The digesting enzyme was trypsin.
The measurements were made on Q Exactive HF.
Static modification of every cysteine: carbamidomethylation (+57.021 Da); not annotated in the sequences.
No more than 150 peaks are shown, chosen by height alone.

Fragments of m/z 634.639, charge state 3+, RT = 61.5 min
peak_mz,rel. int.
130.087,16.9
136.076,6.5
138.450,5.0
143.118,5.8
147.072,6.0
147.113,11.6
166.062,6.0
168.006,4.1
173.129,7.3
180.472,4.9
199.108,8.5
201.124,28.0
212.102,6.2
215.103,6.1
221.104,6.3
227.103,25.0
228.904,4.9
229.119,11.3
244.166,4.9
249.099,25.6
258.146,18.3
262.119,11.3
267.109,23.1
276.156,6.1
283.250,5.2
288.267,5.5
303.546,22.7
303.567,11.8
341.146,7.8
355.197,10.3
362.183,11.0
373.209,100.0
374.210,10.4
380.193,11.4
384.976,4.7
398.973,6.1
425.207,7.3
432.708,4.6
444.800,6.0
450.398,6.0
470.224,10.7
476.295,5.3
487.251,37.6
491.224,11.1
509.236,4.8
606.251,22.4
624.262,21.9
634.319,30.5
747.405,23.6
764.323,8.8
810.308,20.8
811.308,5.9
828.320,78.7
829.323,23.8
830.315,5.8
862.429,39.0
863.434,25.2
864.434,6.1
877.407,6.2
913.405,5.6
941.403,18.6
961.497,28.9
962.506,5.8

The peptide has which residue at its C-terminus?
That is lysine (K).

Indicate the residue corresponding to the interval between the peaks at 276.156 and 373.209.
The residue matching the gap of 97.053 is proline (P), residue mass 97.053.

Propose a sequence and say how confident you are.
1) EHLQ(+0.98)DM(+15.99)GLVDLFNPEK 99%

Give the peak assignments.
130.087 y_1-NH3
147.113 y_1
199.108 int PE-CO
201.124 int DL-CO
212.102 int NP
215.103 int VD
227.103 int PE
229.119 int DL
249.099 b_2-H2O
258.146 y_2-H2O
262.119 int FN
267.109 b_2
276.156 y_2
341.146 int NPE
355.197 y_3-H2O
362.183 b_3-H2O
373.209 y_3
374.210 y_3 iso1
380.193 b_3
470.224 y_4-NH3
487.251 y_4
491.224 b_4-H2O
509.236 b_4
606.251 b_5-H2O
624.262 b_5
747.405 y_6
764.323 b_7-CH4SO
810.308 b_7-H2O
811.308 b_7-H2O iso1
828.320 b_7
829.323 b_7 iso1
862.429 y_7
863.434 y_7 iso1
864.434 y_7 iso2
877.407 b_8-CH4SO
913.405 a_8
941.403 b_8
961.497 y_8
962.506 y_8 iso1

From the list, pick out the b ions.
b2, b3, b4, b5, b7 and b8.

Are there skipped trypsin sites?
There are none.

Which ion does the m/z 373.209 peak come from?
m/z 373.209 is labelled y_3, which refers to the last 3 residues (PEK), charge 1+.

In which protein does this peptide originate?
Antithrombin-III (SERPINC1, A0A9L0S3J2), residues 427 to 442.